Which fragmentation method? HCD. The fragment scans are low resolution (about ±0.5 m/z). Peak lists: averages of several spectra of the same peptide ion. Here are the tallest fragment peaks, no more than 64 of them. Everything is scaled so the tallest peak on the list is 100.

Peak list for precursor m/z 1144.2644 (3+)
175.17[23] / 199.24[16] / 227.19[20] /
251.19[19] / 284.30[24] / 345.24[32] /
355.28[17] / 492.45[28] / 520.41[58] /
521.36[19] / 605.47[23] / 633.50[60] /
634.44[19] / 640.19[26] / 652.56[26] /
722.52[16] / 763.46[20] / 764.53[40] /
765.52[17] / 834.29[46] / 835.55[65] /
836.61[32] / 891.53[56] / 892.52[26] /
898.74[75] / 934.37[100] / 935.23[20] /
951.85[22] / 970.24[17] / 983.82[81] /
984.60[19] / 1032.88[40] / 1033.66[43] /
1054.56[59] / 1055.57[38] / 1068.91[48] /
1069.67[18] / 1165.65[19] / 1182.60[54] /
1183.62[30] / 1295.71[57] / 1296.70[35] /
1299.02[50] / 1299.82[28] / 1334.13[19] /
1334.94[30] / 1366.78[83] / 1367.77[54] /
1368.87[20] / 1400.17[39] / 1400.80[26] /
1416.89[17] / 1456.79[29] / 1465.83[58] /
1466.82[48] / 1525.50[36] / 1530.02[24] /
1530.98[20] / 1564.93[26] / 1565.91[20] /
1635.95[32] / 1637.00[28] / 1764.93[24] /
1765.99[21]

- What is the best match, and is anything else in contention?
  {"ILGVHIMAPNAGEIIHEAVVALQYGASSEDVAR": "99%"}

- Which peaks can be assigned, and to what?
  934.37,b18 2+
1366.78,y13
983.82,b19 2+
898.74,b17 2+
835.55,b8
633.50,b6
1054.56,y10
1465.83,y14
520.41,b5
1295.71,y12
891.53,y9
1182.60,y11
1367.77,y13 13C
1299.02,y25 2+
1068.91,b21 2+
1466.82,y14 13C
834.29,b16 2+ or y8
764.53,b7
1400.17,y27 2+
1055.57,y10 13C
1296.70,y12 13C
836.61,b8 13C
1635.95,y16
345.24,y3
1334.94,b26 2+
1183.62,y11 13C
1637.00,y16 13C
492.45,a5
1564.93,y15
892.52,y9 13C
652.56,b13 2+
1764.93,y17
1530.02,b15
284.30,b3
605.47,a6
175.17,y1
951.85,y18 2+
1765.99,y17 13C
763.46,y7
227.19,b2
1565.91,y15 13C
1530.98,b15 13C
1165.65,y11-NH3
634.44,b6 13C
1334.13,y26 2+
521.36,b5 13C
355.28,a4
1416.89,b14
199.24,a2